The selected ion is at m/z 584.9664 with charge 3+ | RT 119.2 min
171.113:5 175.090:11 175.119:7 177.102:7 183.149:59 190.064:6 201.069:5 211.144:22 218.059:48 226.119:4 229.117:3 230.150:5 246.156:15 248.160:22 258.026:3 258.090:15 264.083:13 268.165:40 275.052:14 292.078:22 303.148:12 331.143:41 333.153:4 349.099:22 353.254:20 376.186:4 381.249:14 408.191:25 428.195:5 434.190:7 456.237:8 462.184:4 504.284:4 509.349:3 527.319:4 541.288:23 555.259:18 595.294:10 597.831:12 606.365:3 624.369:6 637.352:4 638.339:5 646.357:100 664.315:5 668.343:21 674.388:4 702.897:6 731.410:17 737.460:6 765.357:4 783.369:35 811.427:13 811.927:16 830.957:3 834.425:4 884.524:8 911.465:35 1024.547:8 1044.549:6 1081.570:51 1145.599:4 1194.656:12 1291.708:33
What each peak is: y2 at 248.160, y3 at 408.191, y4 at 555.259, y5 at 668.343, y6 at 783.369, y7 at 911.465, y7++ at 456.237, y8 at 1024.547, y9 at 1081.570, y9++ at 541.288, y10 at 1194.656, y10++ at 597.831, y11 at 1291.708, y11++ at 646.357, y12++ at 702.897, y13++ at 731.410, y14++ at 811.427, b2 at 292.078, b3 at 349.099, b4 at 462.184, y2-H2O at 230.150, y6-H2O at 765.357, y11-H2O++ at 637.352, a2 at 264.083, a4 at 434.190, internal GL at 171.113, internal LP-CO at 183.149, internal C[Carbamidomethyl]G-CO at 190.064, internal LP at 211.144, internal C[Carbamidomethyl]G at 218.059, internal DL at 229.117, internal GLP at 268.165, internal C[Carbamidomethyl]GL at 331.143, internal DLF at 376.186, internal GLPI at 381.249, internal C[Carbamidomethyl]GLP at 428.195, internal KDLF at 504.284, internal PIGIKD at 624.369, y14++ M+1 at 811.927
Shortlist:
* MC[Carbamidomethyl]GLPIGIKDLFC[Carbamidomethyl]TK - very high, 99%
PTMs: carbamidomethylation on C2 and carbamidomethylation on C13
Molecular formula: C77H129N19O21S3
Theoretical neutral mass: 1751.8773 Da
Precursor error: +0.1 ppm
Matched intensity: 81%
Source protein: Glutamyl-tRNA(Gln) amidotransferase subunit A (gatA, Q5LP80)
Taxon: Ruegeria pomeroyi
Measured neutral mass: 1751.877 Da
Order not shown by the fragments: T14-K15

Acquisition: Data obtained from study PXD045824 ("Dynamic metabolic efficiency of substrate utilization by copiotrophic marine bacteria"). Species in the dataset: Alteromonas macleodii and Ruegeria pomeroyi DSS-3. Conditions of this sample: strain: DSS-3; material: cells; medium: glucose + acetate. The proteins were cleaved with trypsin. Recorded on Orbitrap Fusion.